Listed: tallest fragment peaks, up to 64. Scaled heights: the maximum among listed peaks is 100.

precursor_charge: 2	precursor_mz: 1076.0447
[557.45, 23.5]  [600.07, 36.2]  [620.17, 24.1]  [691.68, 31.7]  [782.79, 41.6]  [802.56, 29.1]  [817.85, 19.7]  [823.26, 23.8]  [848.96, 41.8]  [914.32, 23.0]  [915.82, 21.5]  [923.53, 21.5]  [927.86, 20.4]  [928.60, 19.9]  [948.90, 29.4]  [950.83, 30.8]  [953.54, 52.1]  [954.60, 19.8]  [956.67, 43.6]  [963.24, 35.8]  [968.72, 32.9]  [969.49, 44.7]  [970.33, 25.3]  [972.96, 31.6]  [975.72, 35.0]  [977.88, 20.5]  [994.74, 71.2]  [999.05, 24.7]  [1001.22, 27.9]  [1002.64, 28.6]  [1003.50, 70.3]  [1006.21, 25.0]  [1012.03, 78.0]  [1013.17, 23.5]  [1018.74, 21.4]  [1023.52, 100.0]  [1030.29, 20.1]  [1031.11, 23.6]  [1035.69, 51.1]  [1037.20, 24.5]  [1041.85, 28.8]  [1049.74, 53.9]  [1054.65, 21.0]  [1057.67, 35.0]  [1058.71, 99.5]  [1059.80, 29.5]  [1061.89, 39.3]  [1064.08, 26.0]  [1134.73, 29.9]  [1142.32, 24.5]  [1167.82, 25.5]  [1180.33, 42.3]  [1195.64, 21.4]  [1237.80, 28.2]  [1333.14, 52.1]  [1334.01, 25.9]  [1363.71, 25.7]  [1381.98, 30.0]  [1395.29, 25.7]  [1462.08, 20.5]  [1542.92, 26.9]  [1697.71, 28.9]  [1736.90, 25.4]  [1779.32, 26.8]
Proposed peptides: no reliable match

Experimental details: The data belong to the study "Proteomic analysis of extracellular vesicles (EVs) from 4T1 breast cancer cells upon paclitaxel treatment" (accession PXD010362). Species sampled: Mus musculus. Sample details: strain: 4T1; material: extracellular vesicles; treatment: vehicle (cremophor); time: 72 h; medium: EV-depleted medium with 5% FBS. Spectra from LTQ Orbitrap Elite. Expect fragment mass errors of up to 0.5 m/z.